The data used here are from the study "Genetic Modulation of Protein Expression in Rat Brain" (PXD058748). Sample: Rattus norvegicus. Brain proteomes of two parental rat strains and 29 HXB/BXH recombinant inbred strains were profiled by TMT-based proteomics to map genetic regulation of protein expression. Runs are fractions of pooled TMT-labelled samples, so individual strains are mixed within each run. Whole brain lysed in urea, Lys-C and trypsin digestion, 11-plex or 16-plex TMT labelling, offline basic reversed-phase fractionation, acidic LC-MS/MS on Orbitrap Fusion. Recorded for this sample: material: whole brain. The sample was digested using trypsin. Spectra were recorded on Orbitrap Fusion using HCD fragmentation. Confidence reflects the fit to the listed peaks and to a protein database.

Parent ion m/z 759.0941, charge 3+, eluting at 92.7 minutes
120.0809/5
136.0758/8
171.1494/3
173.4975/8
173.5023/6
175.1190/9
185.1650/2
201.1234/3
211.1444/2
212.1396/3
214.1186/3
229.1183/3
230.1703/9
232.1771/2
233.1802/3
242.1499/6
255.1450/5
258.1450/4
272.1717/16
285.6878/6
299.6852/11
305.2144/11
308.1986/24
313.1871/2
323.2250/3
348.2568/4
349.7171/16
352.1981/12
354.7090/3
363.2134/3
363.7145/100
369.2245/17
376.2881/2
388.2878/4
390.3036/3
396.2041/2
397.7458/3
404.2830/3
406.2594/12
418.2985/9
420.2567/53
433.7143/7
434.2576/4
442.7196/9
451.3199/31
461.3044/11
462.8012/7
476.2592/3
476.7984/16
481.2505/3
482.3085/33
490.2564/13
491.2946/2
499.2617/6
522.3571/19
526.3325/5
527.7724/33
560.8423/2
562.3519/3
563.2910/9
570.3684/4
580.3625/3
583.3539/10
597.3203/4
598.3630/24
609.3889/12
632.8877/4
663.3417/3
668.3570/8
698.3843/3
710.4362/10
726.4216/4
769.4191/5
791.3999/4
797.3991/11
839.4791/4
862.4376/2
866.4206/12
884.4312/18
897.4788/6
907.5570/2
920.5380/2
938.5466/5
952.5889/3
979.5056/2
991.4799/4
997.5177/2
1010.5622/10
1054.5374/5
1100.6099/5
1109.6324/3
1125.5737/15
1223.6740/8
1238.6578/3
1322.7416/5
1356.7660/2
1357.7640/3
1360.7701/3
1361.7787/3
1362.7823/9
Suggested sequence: (+304.21)-EYAESIGALVVETSAK(+304.21) (confidence 99%)
Chemical formula: C89[13C]14H169N19[15N]4O33
Monoisotopic mass: 2274.2604 Da
From protein: Ras-related protein Rab-31 (Rab31, Q6GQP4)
Protein positions: 136-151
Organism: Rattus norvegicus
Order not shown by the fragments: none
Identified fragments:
136.0758  Imm-Y
242.1499  internal-IGA
258.1450  internal-SIG
305.2144  whole tag
406.2594  a1
434.2576  b1
451.3199  y1
522.3571  y2
597.3203  b2
609.3889  y3
668.3570  b3
710.4362  y4
797.3991  b4
839.4791  y5
866.4206  b5-H2O
884.4312  b5
920.5380  y6-H2O
938.5466  y6
979.5056  b6-H2O
997.5177  b6
1054.5374  b7
1125.5737  b8
1238.6578  b9